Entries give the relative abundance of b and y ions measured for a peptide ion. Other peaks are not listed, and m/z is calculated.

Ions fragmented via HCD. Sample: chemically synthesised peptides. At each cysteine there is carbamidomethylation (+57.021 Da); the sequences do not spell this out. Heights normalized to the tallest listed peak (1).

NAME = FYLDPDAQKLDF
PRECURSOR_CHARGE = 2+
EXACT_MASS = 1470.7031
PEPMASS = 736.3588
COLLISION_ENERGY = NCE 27
m/e|INTENSITY|Ion
166.0863|0.060|y1
281.1132|0.110|y2
311.1390|1.000|b2
394.1973|0.010|y3
424.2231|0.120|b3
467.2375|0.270|y8++
522.2922|0.140|y4
524.7509|0.030|y9++
539.2500|0.270|b4
581.2930|0.020|y10++
650.3508|0.050|y5
653.8193|0.050|b11++
662.8246|0.020|y11++
721.3879|0.080|y6
822.3668|0.020|b7
836.4149|0.040|y7
933.4677|0.770|y8
950.4254|0.040|b8
1048.4945|0.240|y9
1078.5204|0.020|b9
1161.5786|0.220|y10
1191.6045|0.040|b10
1306.6313|0.020|b11
1324.6420|0.020|y11
$$$$

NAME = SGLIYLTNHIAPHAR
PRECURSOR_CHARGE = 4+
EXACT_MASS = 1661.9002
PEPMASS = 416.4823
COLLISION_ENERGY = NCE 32
m/e|INTENSITY|Ion
145.0608|0.160|b2
175.1190|0.170|y1
192.1111|0.010|y3++
240.6375|0.080|y4++
246.1561|0.100|y2
258.1448|0.220|b3
267.8208|0.020|y7+++
276.1561|0.030|y5++
339.5177|0.020|y9+++
371.2289|0.020|b4
377.2123|0.040|y10+++
383.2150|0.090|y3
401.2275|0.340|y7++
431.5668|0.010|y11+++
458.2490|0.140|y8++
480.2677|0.680|y4
500.2665|0.160|b9++
508.7729|0.350|y9++
534.2922|0.050|b5
551.3049|1.000|y5
556.8086|0.100|b10++
565.3149|0.390|y10++
646.8466|0.310|y11++
664.3889|0.570|y6
703.3886|0.040|y12++
801.4478|0.160|y7
915.4908|0.090|y8
999.5258|0.020|b9
1016.5385|0.090|y9
1129.6226|0.010|y10
$$$$

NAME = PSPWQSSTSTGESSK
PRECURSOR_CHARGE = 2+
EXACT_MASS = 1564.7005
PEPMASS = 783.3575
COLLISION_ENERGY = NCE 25
m/e|INTENSITY|Ion
185.0921|0.040|b2
321.1768|0.030|y3
468.2242|0.030|b4
507.2409|0.010|y5
596.2827|0.040|b5
608.2886|0.020|y6
642.7888|0.030|y12++
683.3148|0.020|b6
691.3151|1.000|y13++
695.3206|0.030|y7
734.8312|0.140|y14++
796.3683|0.030|y8
883.4003|0.060|y9
970.4324|0.170|y10
1098.4910|0.120|y11
1245.5382|0.010|b12
1284.5702|0.040|y12
1381.6230|0.080|y13
1468.6550|0.020|y14
$$$$

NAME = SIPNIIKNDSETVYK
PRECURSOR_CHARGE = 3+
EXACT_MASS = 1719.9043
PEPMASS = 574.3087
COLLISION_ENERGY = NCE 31
m/e|INTENSITY|Ion
147.1128|0.230|y1
201.1234|0.230|b2
310.1761|0.210|y2
409.2445|0.030|y3
510.2922|0.180|y4
542.2695|0.110|y9++
598.8115|0.120|y10++
606.3170|0.040|b11++
639.3348|0.060|y5
655.3535|0.190|y11++
706.3750|0.020|b13++
712.3750|0.310|y12++
726.3668|0.110|y6
760.9014|1.000|y13++
787.9067|0.020|b14++
841.3938|0.050|y7
955.4367|0.150|y8
1083.5317|0.180|y9
1196.6157|0.110|y10
1211.6266|0.030|b11
$$$$

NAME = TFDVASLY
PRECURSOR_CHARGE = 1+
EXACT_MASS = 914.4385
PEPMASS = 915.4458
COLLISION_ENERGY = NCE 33
m/e|INTENSITY|Ion
182.0812|0.030|y1
249.1234|0.190|b2
295.1652|0.060|y2
364.1503|1.000|b3
382.1973|0.010|y3
453.2344|0.010|y4
463.2187|0.160|b4
534.2559|0.060|b5
621.2878|0.030|b6
$$$$

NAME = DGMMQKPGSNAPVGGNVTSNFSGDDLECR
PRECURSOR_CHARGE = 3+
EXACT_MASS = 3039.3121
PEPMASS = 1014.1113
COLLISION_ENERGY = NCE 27
m/e|INTENSITY|Ion
175.1190|0.169|y1
304.0962|0.468|b3
335.1496|0.182|y2
435.1367|0.169|b4
464.1922|0.156|y3
559.2419|0.078|b11++
563.1953|0.247|b5
577.2762|0.208|y4
607.7682|0.065|b12++
691.2902|0.195|b6
692.3032|0.273|y5
700.7910|0.117|y12++
771.3454|0.143|b16++
807.3301|0.091|y6
820.8796|0.377|b17++
864.3516|0.559|y7
951.3836|1.000|y8
962.4287|0.571|y18++
971.9409|0.052|b20++
997.9473|0.104|y19++
1045.4751|0.156|b21++
1046.4393|0.117|b10
1098.4520|0.364|y9
1117.4764|0.662|b11
1175.5219|0.338|y23++
1212.4950|0.299|y10
1214.5293|0.052|b12
1239.5693|0.156|y24++
1299.5270|0.571|y11
1313.5977|0.299|b13
1370.6191|0.078|b14
1400.5747|0.792|y12
1427.6406|0.078|b15
1499.6431|0.091|y13
1541.6835|0.091|b16
1613.6860|0.104|y14
1640.7520|0.065|b17
1727.7290|0.091|y16
$$$$

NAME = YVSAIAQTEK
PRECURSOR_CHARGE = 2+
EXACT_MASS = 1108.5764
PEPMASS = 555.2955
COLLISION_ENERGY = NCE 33
m/e|INTENSITY|Ion
147.1128|0.060|y1
263.1390|0.270|b2
276.1554|0.040|y2
345.1951|0.010|y6++
350.1711|0.060|b3
377.2031|0.220|y3
421.2082|0.020|b4
505.2617|0.120|y4
576.2988|0.390|y5
689.3828|0.210|y6
760.4199|0.120|y7
847.4520|1.000|y8
946.5204|0.070|y9
$$$$

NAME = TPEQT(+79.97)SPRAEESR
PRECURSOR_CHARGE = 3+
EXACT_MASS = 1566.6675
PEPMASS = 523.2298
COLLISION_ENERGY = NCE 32
m/e|INTENSITY|Ion
175.1190|0.083|y1
199.1077|0.729|b2
262.1510|0.833|y2
328.1503|0.146|b3
391.1936|0.104|y3
422.7172|0.709|y7++
456.2089|0.083|b4
466.2332|1.000|y8++
520.2361|0.062|y4
591.2733|0.125|y5
620.7695|0.146|y10++
653.7692|0.062|b11++
733.8172|0.375|y12++
$$$$

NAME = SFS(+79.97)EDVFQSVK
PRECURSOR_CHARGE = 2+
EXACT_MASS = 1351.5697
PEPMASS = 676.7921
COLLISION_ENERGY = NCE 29
m/e|INTENSITY|Ion
147.1128|0.590|y1
235.1077|0.610|b2
246.1812|0.120|y2
333.2133|0.460|y3
402.1061|0.110|b3
461.2718|0.370|y4
608.3402|1.000|y5
646.1756|0.160|b5
707.4086|0.550|y6
822.4356|0.800|y7
951.4782|0.390|y8
1118.4766|0.620|y9
$$$$

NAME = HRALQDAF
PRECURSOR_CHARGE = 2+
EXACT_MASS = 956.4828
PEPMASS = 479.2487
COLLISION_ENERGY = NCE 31
m/e|INTENSITY|Ion
166.0863|0.230|y1
237.1234|0.050|y2
239.6479|0.050|b4++
294.1673|0.060|b2
303.6772|0.150|b5++
361.1906|1.000|b6++
365.2044|0.030|b3
396.7092|0.170|b7++
478.2885|0.100|b4
606.3470|0.090|b5
721.3740|0.410|b6
792.4111|0.150|b7
820.4312|0.030|y7
$$$$

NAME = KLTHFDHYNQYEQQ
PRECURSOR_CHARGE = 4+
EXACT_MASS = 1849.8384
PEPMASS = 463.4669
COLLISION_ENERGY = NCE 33
m/e|INTENSITY|Ion
147.0764|0.837|y1
240.6501|0.020|b4++
242.1863|0.061|b2
343.2340|0.041|b3
386.1893|0.224|b9+++
428.8755|0.245|b10+++
440.2272|0.143|b7++
480.2929|0.061|b4
521.7589|0.143|b8++
578.7803|0.633|b9++
642.8096|1.000|b10++
724.3413|0.163|b11++
742.3882|0.041|b6
788.8626|0.061|b12++
879.4471|0.041|b7
1042.5105|0.020|b8
1156.5535|0.041|b9
$$$$

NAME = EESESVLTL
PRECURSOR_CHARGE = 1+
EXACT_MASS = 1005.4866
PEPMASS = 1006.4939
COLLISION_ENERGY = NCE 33
m/e|INTENSITY|Ion
233.1496|0.361|y2
259.0925|1.000|b2
346.1245|0.672|b3
475.1671|0.328|b4
562.1991|0.459|b5
661.2675|0.180|b6
$$$$